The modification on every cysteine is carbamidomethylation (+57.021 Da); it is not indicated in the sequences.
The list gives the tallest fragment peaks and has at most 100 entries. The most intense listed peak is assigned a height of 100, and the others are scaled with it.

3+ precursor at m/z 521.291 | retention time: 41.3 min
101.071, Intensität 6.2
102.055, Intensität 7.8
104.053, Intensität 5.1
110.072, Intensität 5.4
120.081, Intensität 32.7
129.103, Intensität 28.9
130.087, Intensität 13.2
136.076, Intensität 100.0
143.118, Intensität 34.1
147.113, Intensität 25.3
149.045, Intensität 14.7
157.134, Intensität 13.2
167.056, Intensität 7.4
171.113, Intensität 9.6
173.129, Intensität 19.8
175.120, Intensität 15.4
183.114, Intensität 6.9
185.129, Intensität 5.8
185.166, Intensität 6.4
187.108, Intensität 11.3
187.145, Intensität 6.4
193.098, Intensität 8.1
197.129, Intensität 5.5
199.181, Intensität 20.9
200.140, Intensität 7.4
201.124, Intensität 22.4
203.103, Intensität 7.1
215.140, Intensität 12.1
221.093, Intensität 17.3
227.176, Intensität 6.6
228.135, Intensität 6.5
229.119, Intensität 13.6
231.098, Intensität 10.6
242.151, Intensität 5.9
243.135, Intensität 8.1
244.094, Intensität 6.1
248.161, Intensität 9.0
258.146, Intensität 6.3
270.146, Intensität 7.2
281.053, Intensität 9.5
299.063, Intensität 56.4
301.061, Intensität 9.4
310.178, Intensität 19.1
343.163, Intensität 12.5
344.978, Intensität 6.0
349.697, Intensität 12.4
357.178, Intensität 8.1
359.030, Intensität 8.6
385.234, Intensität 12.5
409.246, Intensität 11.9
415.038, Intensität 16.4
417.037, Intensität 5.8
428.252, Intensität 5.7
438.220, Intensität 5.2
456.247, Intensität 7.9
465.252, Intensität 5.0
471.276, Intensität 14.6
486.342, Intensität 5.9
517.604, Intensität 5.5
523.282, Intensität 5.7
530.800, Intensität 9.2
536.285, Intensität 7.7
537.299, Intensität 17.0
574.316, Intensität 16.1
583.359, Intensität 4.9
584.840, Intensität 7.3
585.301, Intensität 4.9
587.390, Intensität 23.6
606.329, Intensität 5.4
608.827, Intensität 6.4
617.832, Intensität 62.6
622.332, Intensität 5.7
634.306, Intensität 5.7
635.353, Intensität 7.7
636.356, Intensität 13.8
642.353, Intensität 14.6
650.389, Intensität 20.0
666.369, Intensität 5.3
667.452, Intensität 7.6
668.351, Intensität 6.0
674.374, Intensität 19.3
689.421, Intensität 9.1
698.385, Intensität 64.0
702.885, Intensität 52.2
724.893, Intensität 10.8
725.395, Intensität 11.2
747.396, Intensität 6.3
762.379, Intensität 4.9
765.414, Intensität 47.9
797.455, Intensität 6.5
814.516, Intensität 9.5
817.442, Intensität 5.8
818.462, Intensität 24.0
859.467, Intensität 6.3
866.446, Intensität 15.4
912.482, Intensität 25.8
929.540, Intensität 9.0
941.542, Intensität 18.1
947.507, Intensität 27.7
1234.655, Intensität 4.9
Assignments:
* 147.113 = y1
* 310.178 = y2
* 409.246 = y3
* 537.299 = y4
* 650.389 = y5
* 765.414 = y6
* 668.351 = y11^2
* 724.893 = y12^2
* 227.176 = b2
* 583.359 = b5
* 698.385 = b6
* 349.697 = b6^2
* 797.455 = b7
* 912.482 = b8
* 129.103 = y1-H2O
* 130.087 = y1-NH3
* 199.181 = a2
* 357.178 = int. DLQ
* 456.247 = int. VDLQ
* 101.071 = imm. Q
* 102.055 = imm. E
* 136.076 = imm. Y
* 725.395 = y12^2+i
ID: LLRAEDVDLQVYK (firm)
Modified residues: none
Calculated mass: 1560.8512 Da
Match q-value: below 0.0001
Measured neutral mass: 1560.851 Da
Residues the ladder does not order: R3-E5

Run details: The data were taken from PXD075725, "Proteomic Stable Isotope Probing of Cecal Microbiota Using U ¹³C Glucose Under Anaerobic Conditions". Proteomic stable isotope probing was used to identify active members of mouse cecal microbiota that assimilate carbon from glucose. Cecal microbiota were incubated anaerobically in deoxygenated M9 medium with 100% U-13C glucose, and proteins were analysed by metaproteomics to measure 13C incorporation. Sample conditions: organism: mouse cecal microbiota; treatment: 100% U-13C glucose labelling; medium: deoxygenated M9 medium with 0.3 g/L sodium thioglycolate; setting: anaerobic incubation. The proteins had been digested by trypsin. The peptide ions were fragmented by HCD; the mass spectrometer was Orbitrap Fusion Lumos.